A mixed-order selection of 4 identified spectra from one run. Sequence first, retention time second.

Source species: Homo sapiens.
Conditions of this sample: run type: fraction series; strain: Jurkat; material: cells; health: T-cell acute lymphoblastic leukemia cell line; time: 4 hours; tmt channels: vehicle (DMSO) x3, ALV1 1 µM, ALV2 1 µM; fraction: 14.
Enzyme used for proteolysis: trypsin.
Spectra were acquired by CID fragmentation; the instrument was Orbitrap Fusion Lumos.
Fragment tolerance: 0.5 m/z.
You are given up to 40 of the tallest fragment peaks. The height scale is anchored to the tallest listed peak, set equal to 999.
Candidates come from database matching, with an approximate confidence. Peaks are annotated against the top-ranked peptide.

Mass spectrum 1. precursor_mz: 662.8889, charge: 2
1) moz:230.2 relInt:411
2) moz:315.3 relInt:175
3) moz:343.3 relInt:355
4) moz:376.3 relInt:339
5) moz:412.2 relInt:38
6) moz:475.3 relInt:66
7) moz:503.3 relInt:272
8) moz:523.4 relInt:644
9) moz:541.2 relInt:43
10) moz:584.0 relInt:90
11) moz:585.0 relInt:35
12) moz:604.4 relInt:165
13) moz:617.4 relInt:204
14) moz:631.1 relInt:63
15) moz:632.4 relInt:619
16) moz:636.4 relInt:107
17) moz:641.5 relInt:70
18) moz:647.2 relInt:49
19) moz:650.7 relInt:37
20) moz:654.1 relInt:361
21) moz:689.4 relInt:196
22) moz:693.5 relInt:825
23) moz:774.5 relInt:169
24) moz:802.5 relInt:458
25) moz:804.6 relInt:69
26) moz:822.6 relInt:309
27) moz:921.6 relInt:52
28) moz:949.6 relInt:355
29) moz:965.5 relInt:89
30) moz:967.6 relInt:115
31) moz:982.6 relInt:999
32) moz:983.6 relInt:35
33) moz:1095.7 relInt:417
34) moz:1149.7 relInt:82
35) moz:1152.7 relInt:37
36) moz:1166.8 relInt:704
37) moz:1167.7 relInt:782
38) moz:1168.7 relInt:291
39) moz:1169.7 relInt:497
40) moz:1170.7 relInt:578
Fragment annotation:
mz,ion
982.6,y6
693.5,y4
523.4,y2
632.4,b3
802.5,b5
654.1,precursor-H2O^2+
343.3,b1
949.6,b6
376.3,y1
822.6,y5
503.3,b2
689.4,b4
315.3,a1
774.5,a5
604.4,a3
636.4,y3
965.5,y6-NH3
804.6,y5-H2O
475.3,a2
921.6,a6
983.6,y6 iso1
Proposed sequence: (tmt)-LC(cam)EGIFK(tmt) - 0.99
RT (min): 118.5

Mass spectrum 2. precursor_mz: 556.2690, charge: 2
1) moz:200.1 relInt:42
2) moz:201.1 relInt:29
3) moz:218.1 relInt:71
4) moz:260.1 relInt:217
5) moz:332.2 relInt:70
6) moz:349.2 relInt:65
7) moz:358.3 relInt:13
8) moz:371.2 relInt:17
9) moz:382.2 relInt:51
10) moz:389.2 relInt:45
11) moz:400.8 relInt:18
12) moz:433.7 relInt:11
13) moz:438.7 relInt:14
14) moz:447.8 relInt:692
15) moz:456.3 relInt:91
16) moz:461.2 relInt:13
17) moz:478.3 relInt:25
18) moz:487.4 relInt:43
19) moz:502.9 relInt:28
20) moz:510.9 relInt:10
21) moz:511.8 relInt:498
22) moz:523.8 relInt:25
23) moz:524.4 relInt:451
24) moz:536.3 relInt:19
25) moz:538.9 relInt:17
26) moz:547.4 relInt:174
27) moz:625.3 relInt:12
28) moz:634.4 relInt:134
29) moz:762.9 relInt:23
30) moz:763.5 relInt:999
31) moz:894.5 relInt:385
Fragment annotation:
mz,ion
763.5,b4
894.5,b5
547.4,precursor-H2O^2+
634.4,b3
218.1,y2
332.2,y3-NH3
349.2,y3
487.4,b2
200.1,y2-H2O
478.3,y4
358.3,b1
Proposed sequence: (tmt)-QEFEMQA - 0.99
RT (min): 67.2

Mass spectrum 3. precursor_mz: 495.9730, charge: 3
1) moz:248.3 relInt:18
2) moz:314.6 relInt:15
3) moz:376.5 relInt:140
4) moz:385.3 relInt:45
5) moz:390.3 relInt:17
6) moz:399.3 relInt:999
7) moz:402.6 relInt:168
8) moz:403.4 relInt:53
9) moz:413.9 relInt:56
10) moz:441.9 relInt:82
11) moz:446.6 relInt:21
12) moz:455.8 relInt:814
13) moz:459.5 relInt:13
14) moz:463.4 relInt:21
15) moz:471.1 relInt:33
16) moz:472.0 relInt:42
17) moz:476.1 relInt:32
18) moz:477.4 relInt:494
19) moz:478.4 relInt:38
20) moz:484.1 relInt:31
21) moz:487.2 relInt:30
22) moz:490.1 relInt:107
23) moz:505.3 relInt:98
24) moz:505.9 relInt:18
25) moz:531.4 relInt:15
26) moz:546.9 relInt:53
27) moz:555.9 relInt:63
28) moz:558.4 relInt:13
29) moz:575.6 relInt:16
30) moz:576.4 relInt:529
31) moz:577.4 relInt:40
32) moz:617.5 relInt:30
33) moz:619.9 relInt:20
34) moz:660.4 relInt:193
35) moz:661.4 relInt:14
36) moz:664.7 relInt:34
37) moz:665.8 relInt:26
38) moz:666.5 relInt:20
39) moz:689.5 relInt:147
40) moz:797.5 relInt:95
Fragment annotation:
mz,ion
399.3,b5^2+
455.8,b6^2+
576.4,y3
477.4,y2
660.4,b4
689.5,y4
376.5,y1
490.1,precursor-H2O^3+
505.3,b7^2+
797.5,b5
555.9,b8^2+
413.9,y5^2+
546.9,b8-H2O^2+
577.4,y3 iso1
661.4,b4 iso1
Proposed sequence: (tmt)-TSLEHLVTK(tmt) - 0.99
RT (min): 75.2

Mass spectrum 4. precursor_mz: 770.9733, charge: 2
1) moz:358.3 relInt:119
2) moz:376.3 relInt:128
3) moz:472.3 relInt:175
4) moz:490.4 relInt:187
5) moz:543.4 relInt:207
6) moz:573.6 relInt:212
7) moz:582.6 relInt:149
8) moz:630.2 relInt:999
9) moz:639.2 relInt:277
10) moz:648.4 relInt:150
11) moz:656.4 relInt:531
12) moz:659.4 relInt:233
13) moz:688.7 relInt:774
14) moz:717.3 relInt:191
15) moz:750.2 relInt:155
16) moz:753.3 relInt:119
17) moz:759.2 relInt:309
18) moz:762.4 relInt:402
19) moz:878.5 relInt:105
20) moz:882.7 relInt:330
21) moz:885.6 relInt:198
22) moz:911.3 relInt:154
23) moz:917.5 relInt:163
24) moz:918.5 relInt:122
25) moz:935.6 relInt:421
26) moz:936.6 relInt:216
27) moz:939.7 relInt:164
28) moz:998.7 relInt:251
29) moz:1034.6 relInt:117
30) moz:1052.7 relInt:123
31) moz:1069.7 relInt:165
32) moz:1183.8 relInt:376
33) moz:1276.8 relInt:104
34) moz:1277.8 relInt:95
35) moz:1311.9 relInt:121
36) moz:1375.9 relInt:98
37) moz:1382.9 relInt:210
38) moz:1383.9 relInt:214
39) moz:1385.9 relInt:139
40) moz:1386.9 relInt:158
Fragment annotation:
mz,ion
656.4,b4
762.4,precursor-H2O^2+
1183.8,y11
882.7,b6
998.7,y9
659.4,y6
543.4,b3
885.6,y8
472.3,b2
1069.7,y10
939.7,b7
1052.7,b8
358.3,b1
1034.6,b8-H2O
Proposed sequence: (tmt)-QNALLLGLNSIR - 0.99
RT (min): 163.0